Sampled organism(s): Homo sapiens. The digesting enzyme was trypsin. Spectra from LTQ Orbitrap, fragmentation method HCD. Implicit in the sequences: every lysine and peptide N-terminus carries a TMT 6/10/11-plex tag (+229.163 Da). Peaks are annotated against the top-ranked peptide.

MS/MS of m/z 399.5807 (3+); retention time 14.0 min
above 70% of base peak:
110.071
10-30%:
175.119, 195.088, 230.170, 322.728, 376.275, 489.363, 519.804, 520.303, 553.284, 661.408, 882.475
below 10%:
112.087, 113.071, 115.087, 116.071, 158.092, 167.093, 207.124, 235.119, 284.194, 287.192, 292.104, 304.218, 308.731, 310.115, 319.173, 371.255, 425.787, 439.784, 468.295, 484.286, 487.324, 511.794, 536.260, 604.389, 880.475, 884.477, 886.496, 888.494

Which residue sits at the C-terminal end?
The residue is arginine (R).

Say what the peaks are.
m/z 175.119: y1
m/z 319.173: y3
m/z 553.284: y5
m/z 287.192: b1
m/z 322.728: b2++
m/z 371.255: b3++
m/z 439.784: b4++
m/z 468.295: b5++
m/z 158.092: y1-NH3
m/z 536.260: y5-NH3
m/z 167.093: int. HG-CO
m/z 195.088: int. HG
m/z 207.124: int. PH-CO
m/z 235.119: int. PH
m/z 110.071: imm H
m/z 112.087: imm R-NH3
m/z 230.170: whole tag

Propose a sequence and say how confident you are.
GKPHGSR - confident, 99%

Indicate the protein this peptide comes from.
Zinc finger protein 638 (ZNF638, Q14966), residues 97 to 103.

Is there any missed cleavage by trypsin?
None.

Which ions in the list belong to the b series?
b1, b2, b3, b4 and b5.